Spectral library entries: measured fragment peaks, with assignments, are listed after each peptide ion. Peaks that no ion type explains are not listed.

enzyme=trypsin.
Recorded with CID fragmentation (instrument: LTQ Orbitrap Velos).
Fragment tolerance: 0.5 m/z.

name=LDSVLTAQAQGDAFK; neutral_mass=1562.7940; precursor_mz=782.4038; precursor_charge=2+
m/z, Intensität, Zuordnung
1036.55, 100, y10+
935.56, 77, y9+
864.38, 73, y8+
1149.66, 57, y11+
736.41, 47, y7+
1037.65, 32, y10+ iso1
537.31, 32, y5+
665.40, 29, y6+
773.58, 27, precursor-H2O++
865.35, 22, y8+ iso1
828.53, 19, b8+
1150.63, 19, y11+ iso1
936.60, 18, y9+ iso1
899.54, 16, b9+
1027.60, 16, b10+
847.46, 15, y8-NH3+
700.45, 15, b7+
682.44, 15, b7-H2O+
1417.72, 15, b14+
611.38, 14, b6-H2O+
397.20, 12, b4-H2O+
528.35, 12, b5+
659.55, 12, y13-H2O++
480.25, 11, y4+
737.44, 11, y7+ iso1
1199.68, 10, b12+
668.54, 10, y13++
629.44, 9, b6+
415.24, 9, b4+
810.45, 9, b8-H2O+
1131.67, 8, y11-H2O+
365.20, 8, y3+
1009.64, 8, b10-H2O+
1418.76, 7, b14+ iso1
1084.57, 7, b11+
1028.72, 7, b10+ iso1
881.54, 7, b9-H2O+
1270.70, 7, b13+
1019.59, 7, y10-NH3+
900.64, 7, b9+ iso1
601.49, 6, a6+
1399.70, 6, b14-H2O+
1200.70, 6, b12+ iso1
500.38, 6, a5+
538.28, 6, y5+ iso1
1271.67, 6, b13+ iso1
666.43, 6, y6+ iso1
648.43, 6, y6-NH3+
575.39, 5, y11++
298.13, 4, b3-H2O+
647.34, 4, y6-H2O+
1252.68, 4, b13-H2O+
829.60, 4, b8+ iso1
1248.69, 4, y12+
294.22, 4, y2+
ID confidence: confident

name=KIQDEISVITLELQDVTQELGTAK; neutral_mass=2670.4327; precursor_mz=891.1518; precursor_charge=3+
m/z, Intensität, Zuordnung
1148.93, 100, b20++
1177.44, 90, b21++
1227.97, 81, b22++
847.51, 69, y8+
1139.84, 66, b20-H2O++
1061.60, 59, y10+
1254.43, 58, b23-H2O++
1218.93, 55, b22-H2O++
913.40, 53, b16++ or b8+
1092.30, 52, b19++
1027.73, 43, b18++
1026.69, 43, b9+
746.45, 42, y7+
685.38, 35, b12++
618.37, 33, y6+
1062.64, 31, y10+ iso1
1189.71, 28, y11+
863.58, 26, b15++
727.46, 23, b6+
376.17, 23, y4+
489.44, 23, y5+
1168.36, 22, b21-H2O++
946.56, 20, y9+
829.51, 20, y8-H2O+
319.14, 19, y3+
848.53, 19, y8+ iso1
619.56, 17, y6+ iso1
963.72, 15, b17++
1369.88, 15, b12+
1109.63, 13, b10-H2O+
471.38, 13, y5-H2O+
1302.67, 11, y12+
830.61, 11, y8-H2O+ iso1
ID confidence: confident

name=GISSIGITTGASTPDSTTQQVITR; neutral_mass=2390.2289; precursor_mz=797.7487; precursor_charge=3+
m/z, Intensität, Zuordnung
781.46, 100, y15++
882.67, 64, y17++
623.57, 40, y11++
967.78, 34, y19++
1002.31, 29, b21++
832.14, 19, y16++
958.56, 19, b11+
674.01, 17, y12++
717.50, 14, y13++
628.39, 13, b7+
1058.76, 13, b22++ or y21-H2O++
610.38, 11, b7-H2O+
744.44, 11, y6+
1146.66, 9, b13+
773.89, 9, b17++
959.50, 9, b11+ iso1
729.41, 8, b8+
1245.63, 7, y11+
845.56, 7, y7+
389.21, 7, y3+
1147.63, 7, b13+ iso1
940.57, 6, b11-H2O+
488.32, 6, y4+
616.38, 5, y5+
1045.47, 5, b12+
1246.71, 5, y11+ iso1
458.20, 5, b5+
830.47, 4, b9+
276.10, 4, y2+
846.60, 4, y7+ iso1
1046.54, 4, b12+ iso1
745.51, 4, y6+ iso1
629.41, 3, b7+ iso1
711.43, 3, b8-H2O+
1033.66, 3, y9+
941.59, 3, b11-H2O+ iso1
ID confidence: confident

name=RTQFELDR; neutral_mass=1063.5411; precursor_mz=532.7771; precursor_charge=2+
m/z, Intensität, Zuordnung
890.47, 100, b7+
523.59, 87, precursor-H2O++
515.23, 55, b4-H2O+ or y4-NH3+
662.34, 34, b5+
514.16, 31, y4-H2O+
175.04, 30, y1+
908.44, 24, y7+
403.23, 21, y3+
505.25, 15, a4+
775.49, 14, b6+
663.41, 13, b5+ iso1
873.41, 12, b7-NH3+
909.40, 10, y7+ iso1
776.37, 6, b6+ iso1
807.45, 6, y6+
874.49, 5, b7-NH3+ iso1
404.15, 5, y3+ iso1
158.05, 4, y1-NH3+
679.28, 4, y5+
385.25, 4, y3-H2O+
ID confidence: confident

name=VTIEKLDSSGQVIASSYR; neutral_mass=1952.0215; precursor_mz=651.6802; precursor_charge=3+
m/z, Intensität, Zuordnung
629.55, 100, b12++
696.44, 64, y6+
583.31, 58, y5+
721.62, 47, b14++
686.06, 42, b13++
512.29, 37, y4+
877.26, 23, y16++
579.82, 22, b11++
697.42, 17, y6+ iso1
765.14, 15, b15++
620.35, 14, b12-H2O++
677.02, 13, b13-H2O++
795.42, 12, y7+
584.31, 11, y5+ iso1
1158.71, 10, b11+
425.21, 10, y3+
712.65, 9, b14-H2O++
799.59, 8, b16-H2O++ or b7+
796.45, 6, y7+ iso1
1257.80, 6, b12+
338.26, 5, y2+
513.31, 5, y4+ iso1
1159.63, 5, b11+ iso1
1258.83, 5, b12+ iso1
820.42, 4, y15++
808.47, 4, b16++
684.45, 3, b6+
886.51, 2, b8+
296.25, 2, b3-H2O+
ID confidence: confident

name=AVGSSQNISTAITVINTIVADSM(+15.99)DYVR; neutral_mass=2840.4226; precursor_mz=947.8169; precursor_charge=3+
m/z, Intensität, Zuordnung
877.19, 100, b18-H2O++
1071.53, 78, y9+
820.62, 57, b17-H2O++
972.38, 52, y8+
901.32, 46, y7+
829.61, 44, b17++
1072.48, 26, y9+ iso1
935.84, 20, b19++
1334.36, 20, b26++
786.38, 19, y6+
757.25, 17, y13++ or b8+
656.45, 17, b14-H2O++
1329.76, 16, b14+
1129.60, 15, b12+
973.53, 14, y8+ iso1
902.37, 14, y7+ iso1
1184.64, 13, y10+
722.18, 10, b15++
1285.53, 9, y11+
699.29, 9, y5+
1284.91, 8, b25++
1325.39, 8, b26-H2O++
1442.75, 8, b15+
1330.76, 8, b14+ iso1
552.35, 7, y4+
883.35, 7, y7-H2O+
1130.74, 7, b12+ iso1
1311.71, 7, b14-H2O+
1230.79, 5, b13+
787.40, 5, y6+ iso1
1443.83, 5, b15+ iso1
1185.69, 5, y10+ iso1
1312.77, 5, b14-H2O+ iso1
1399.67, 4, y12+
437.23, 4, y3+
ID confidence: confident